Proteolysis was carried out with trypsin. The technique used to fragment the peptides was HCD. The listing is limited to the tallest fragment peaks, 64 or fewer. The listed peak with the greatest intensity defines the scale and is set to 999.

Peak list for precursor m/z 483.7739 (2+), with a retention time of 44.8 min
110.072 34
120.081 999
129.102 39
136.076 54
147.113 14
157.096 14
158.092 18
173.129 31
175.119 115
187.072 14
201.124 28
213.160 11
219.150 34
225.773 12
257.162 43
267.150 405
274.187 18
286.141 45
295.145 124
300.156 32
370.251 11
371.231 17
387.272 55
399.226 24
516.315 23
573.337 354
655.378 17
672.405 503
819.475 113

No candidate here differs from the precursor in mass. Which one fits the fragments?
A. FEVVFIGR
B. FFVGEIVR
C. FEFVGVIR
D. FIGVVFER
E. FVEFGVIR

B, that is, FFVGEIVR. Looking at matched b and y ions, we get 2 for A, 8 for B, 3 for C, 3 for D and 3 for E.

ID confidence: firm, 99%
Interpreted peaks:
| m/z | ion |
|---|---|
| 120.08 | imm(F) |
| 129.10 | int(VG-CO) |
| 157.10 | int(VG) |
| 158.09 | y1-NH3 |
| 175.12 | y1 |
| 187.07 | int(GE) |
| 213.16 | int(IV) |
| 257.16 | y2-NH3 |
| 267.15 | a2 |
| 274.19 | y2 |
| 286.14 | int(VGE) |
| 295.15 | b2 |
| 300.16 | int(GEI) |
| 387.27 | y3 |
| 399.23 | int(VGEI) |
| 516.32 | y4 |
| 573.34 | y5 |
| 655.38 | y6-NH3 |
| 672.41 | y6 |
| 819.48 | y7 |